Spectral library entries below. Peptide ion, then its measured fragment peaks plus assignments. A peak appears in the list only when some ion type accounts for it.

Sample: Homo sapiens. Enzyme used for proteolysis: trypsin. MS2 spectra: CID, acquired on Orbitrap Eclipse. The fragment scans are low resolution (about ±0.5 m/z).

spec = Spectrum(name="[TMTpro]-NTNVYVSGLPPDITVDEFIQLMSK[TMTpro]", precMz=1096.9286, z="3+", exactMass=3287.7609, ions=[(1019.34, 999, "y15^2"), (1252.73, 921, "b9"), (1253.67, 862, "b9 isotope"), (1311.11, 504, "b21^2"), (538.36, 205, "y2"), (669.41, 169, "y3"), (995.56, 112, "b6"), (910.53, 111, "y5"), (451.32, 109, "y1"), (782.48, 103, "y4"), (733.44, 85, "b4"), (896.53, 67, "b5"), (996.56, 61, "b6 isotope"), (539.26, 58, "y2 isotope"), (911.56, 58, "y5 isotope"), (502.30, 52, "b2-H2O"), (1023.73, 45, "y6"), (783.49, 43, "y4 isotope"), (1139.63, 38, "b8"), (670.44, 37, "y3 isotope"), (734.38, 36, "b4 isotope"), (1414.86, 34, "y9"), (634.37, 34, "b3"), (1415.78, 29, "y9 isotope"), (452.33, 27, "y1 isotope"), (893.53, 24, "y5-NH3"), (1197.10, 24, "y19^2"), (1675.94, 22, "b13 isotope"), (1140.67, 22, "b8 isotope"), (1082.60, 20, "b7"), (1674.89, 19, "b13"), (1024.62, 18, "y6 isotope"), (503.31, 17, "b2-H2O isotope"), (897.50, 16, "b5 isotope")])
Est. probability: 0.99